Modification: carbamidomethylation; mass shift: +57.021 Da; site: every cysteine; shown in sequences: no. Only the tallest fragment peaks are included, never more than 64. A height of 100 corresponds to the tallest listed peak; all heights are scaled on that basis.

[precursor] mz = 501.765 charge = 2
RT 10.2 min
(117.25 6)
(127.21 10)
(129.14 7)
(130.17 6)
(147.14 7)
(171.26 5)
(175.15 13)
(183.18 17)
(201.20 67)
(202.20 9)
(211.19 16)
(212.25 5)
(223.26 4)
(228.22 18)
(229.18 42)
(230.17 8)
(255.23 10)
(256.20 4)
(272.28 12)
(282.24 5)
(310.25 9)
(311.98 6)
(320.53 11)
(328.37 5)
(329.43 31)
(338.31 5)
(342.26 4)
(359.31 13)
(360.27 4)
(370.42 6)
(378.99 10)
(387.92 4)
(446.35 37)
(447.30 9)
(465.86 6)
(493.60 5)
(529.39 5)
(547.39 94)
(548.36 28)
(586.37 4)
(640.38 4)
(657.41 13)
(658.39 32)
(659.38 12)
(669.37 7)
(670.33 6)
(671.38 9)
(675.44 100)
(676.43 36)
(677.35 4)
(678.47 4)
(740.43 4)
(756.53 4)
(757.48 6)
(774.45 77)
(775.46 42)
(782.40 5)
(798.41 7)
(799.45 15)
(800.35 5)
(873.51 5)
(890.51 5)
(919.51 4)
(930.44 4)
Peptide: EVVQTSSPR
Est. probability: 0.99
Mods: none
Elemental formula: C41H71N13O16
Calculated monoisotopic mass: 1001.5142 Da
Bond coverage: 8 of 8
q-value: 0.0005
Protein match: Paralemmin-3 (PALM3, A6NDB9)
Taxon: Homo sapiens
Measured neutral mass: 1001.515 Da
Peptide ends: one end was not made by the enzyme
Order not fixed by the main ion series: none
Fragment ions: 175.15 -> y1 | 201.20 -> a2 | 211.19 -> b2-18 | 229.18 -> b2 | 255.23 -> y2-17 | 272.28 -> y2 | 310.25 -> b3-18 | 328.37 -> b3 | 329.43 -> y6-18^2+ | 338.31 -> y6^2+ | 342.26 -> y3-17 | 359.31 -> y3 | 360.27 -> y3 iso1 | 378.99 -> y7-18^2+ | 387.92 -> y7^2+ | 446.35 -> y4 | 447.30 -> y4 iso1 | 547.39 -> y5 | 548.36 -> y5 iso1 | 657.41 -> y6-18 | 658.39 -> y6-17 | 659.38 -> y6-17 iso1 | 675.44 -> y6 | 676.43 -> y6 iso1 | 756.53 -> y7-18 | 757.48 -> y7-17 | 774.45 -> y7 | 775.46 -> y7 iso1 | 873.51 -> y8

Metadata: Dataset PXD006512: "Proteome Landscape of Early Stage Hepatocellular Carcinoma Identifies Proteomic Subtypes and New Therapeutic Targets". The sample was sourced from Homo sapiens. The peptides come from proteins digested with trypsin. The instrument in this experiment was Orbitrap Fusion; ions were fragmented by HCD. The fragment scans are low resolution (about ±0.5 m/z).